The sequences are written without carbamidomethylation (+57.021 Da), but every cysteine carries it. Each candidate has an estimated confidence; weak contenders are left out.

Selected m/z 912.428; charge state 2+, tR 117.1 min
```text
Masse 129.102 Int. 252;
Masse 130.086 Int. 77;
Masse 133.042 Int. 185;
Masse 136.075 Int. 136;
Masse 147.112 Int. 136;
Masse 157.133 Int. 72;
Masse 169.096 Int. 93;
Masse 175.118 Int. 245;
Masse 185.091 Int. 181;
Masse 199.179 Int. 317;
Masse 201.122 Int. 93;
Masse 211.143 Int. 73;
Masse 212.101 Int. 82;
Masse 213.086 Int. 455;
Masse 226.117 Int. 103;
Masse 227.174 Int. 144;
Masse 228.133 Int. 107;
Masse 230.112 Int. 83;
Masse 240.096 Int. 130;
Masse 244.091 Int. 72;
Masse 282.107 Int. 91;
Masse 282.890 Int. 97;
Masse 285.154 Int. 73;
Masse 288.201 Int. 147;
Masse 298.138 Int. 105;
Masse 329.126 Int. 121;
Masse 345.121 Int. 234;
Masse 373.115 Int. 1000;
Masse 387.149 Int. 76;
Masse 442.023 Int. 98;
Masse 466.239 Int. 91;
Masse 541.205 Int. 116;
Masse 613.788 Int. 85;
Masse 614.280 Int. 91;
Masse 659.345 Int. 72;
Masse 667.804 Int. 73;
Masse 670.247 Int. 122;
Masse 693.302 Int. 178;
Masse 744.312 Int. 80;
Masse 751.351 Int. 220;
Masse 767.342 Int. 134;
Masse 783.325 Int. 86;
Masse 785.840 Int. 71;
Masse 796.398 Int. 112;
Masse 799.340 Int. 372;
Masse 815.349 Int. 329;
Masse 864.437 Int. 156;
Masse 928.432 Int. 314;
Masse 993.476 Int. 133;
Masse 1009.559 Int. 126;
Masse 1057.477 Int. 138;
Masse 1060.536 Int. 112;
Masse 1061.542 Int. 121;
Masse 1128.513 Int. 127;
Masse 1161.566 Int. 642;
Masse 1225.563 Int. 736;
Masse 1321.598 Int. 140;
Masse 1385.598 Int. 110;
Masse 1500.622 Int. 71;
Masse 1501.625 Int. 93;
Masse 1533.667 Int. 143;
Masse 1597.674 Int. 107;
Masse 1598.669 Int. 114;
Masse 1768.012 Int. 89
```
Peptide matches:
- LIPDCPAELAMM[Oxidation]YQR (confidence 55%)
- LIPDCPAELAM[Oxidation]MYQR (confidence 45%)
Peak identities (top candidate):
133.042: Imm-C(cam)
136.075: Imm-Y
175.118: y1
199.179: a2
227.174: b2
298.138: internal PAE
329.126: internal CPA
373.115: internal PDC
466.239: y3
541.205: internal PDCPA
670.247: internal PDCPAE
693.302: y11^2
744.312: y5
751.351: y6-CH4SO
767.342: y13-CH4SO^2
799.340: y13^2
815.349: y6
864.437: y7-CH4SO
928.432: y7
993.476: y8-CH4SO
1057.477: y8
1128.513: y9
1161.566: y10-CH4SO
1225.563: y10
1321.598: y11-CH4SO
1385.598: y11
1500.622: y12
1501.625: y12 iso1
1533.667: y13-CH4SO
1597.674: y13
1598.669: y13 iso1

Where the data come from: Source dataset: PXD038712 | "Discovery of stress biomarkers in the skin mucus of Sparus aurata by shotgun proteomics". Sample source (organism): Sparus aurata. Sample conditions: material: skin mucus; treatment: repeated net-handling. Digestion was done with trypsin. Spectra were acquired on Q Exactive.